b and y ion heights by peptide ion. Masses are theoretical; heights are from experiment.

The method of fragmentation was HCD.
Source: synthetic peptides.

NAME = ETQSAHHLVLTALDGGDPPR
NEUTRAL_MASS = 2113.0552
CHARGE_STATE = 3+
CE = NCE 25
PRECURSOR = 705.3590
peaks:
[175.119, 3] "y1+"
[369.224, 100] "y3+"
[396.175, 2] "b7++"
[413.706, 3] "y8++"
[449.225, 2] "y9++"
[452.717, 19] "b8++"
[484.251, 3] "y4+"
[499.749, 3] "y10++"
[502.251, 38] "b9++"
[541.273, 8] "y5+"
[558.793, 40] "b10++"
[598.294, 45] "y6+"
[609.317, 34] "b11++"
[644.836, 58] "b12++"
[654.284, 2] "b6+"
[701.378, 24] "b13++"
[713.321, 79] "y7+"
[758.891, 37] "b14++"
[787.402, 9] "b15++"
[791.343, 7] "b7+"
[815.913, 2] "b16++"
[826.405, 48] "y8+"
[873.426, 35] "b17++"
[878.460, 8] "y17++"
[897.442, 27] "y9+"
[904.427, 10] "b8+"
[942.490, 8] "y18++"
[998.490, 28] "y10+"
[1003.496, 15] "b9+"
[1111.574, 16] "y11+"
[1116.580, 11] "b10+"

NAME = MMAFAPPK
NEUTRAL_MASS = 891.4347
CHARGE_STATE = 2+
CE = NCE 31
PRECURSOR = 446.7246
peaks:
[147.113, 6] "y1+"
[244.166, 13] "y2+"
[263.088, 17] "b2+"
[280.166, 1] "y5++"
[334.125, 8] "b3+"
[341.218, 100] "y3+"
[381.204, 1] "y7++"
[412.255, 18] "y4+"
[552.231, 1] "b5+"
[559.324, 11] "y5+"
[630.361, 58] "y6+"
[746.336, 1] "b7+"
[761.401, 24] "y7+"

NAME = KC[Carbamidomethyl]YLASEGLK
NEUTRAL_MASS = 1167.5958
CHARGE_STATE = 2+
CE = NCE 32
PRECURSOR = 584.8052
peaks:
[147.113, 70] "y1+"
[260.197, 18] "y2+"
[289.133, 29] "b2+"
[317.218, 47] "y3+"
[426.700, 2] "b7++"
[446.261, 16] "y4+"
[452.196, 7] "b3+"
[455.210, 2] "b8++"
[511.752, 3] "b9++"
[520.758, 5] "y9++"
[533.293, 44] "y5+"
[565.280, 7] "b4+"
[604.330, 55] "y6+"
[636.317, 13] "b5+"
[717.414, 47] "y7+"
[723.349, 6] "b6+"
[852.392, 7] "b7+"
[880.477, 93] "y8+"
[909.413, 33] "b8+"
[1022.498, 20] "b9+"
[1040.508, 100] "y9+"

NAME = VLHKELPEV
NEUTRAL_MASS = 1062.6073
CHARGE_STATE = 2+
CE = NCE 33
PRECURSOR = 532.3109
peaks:
[118.086, 63] "y1+"
[213.160, 18] "b2+"
[247.129, 9] "y2+"
[344.182, 100] "y3+"
[350.219, 60] "b3+"
[409.250, 24] "b7++"
[426.235, 87] "y7++"
[457.266, 13] "y4+"
[473.771, 32] "b8++"
[478.314, 16] "b4+"
[482.777, 54] "y8++"
[607.356, 49] "b5+"
[714.403, 42] "y6+"
[720.440, 82] "b6+"
[851.462, 86] "y7+"
[946.536, 26] "b8+"
[964.546, 10] "y8+"

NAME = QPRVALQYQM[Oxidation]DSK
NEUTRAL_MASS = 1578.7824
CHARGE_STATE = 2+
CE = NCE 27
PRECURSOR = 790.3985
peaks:
[147.113, 16] "y1+"
[234.145, 100] "y2+"
[349.172, 19] "y3+"
[496.207, 18] "y4+"
[552.325, 9] "b5+"
[677.843, 15] "y11++"
[717.346, 36] "b12++"
[726.369, 84] "y12++"
[787.329, 17] "y6+"
[793.468, 45] "b7+"
[956.531, 19] "b8+"
[1084.590, 19] "b9+"
[1346.652, 39] "b11+"

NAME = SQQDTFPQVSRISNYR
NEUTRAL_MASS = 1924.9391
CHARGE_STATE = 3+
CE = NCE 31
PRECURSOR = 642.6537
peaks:
[175.119, 3] "y1+"
[216.098, 30] "b2+"
[338.182, 1] "y2+"
[344.156, 3] "b3+"
[448.241, 2] "y7++"
[459.183, 1] "b4+"
[497.775, 2] "y8++"
[561.804, 2] "y9++"
[610.331, 61] "y10++"
[652.341, 1] "y5+"
[683.865, 23] "y11++"
[734.389, 50] "y12++"
[791.902, 56] "y13++"
[855.932, 100] "y14++"

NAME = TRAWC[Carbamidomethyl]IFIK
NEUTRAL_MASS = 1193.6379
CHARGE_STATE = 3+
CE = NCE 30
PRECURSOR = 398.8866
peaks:
[147.113, 100] "y1+"
[204.136, 6] "y3++"
[258.156, 23] "b2+"
[260.197, 57] "y2+"
[329.193, 31] "b3+"
[338.155, 7] "b5++"
[407.265, 91] "y3+"
[468.231, 6] "b7++"
[515.273, 53] "b4+"
[520.349, 51] "y4+"
[675.303, 53] "b5+"
[680.380, 28] "y5+"
[788.387, 8] "b6+"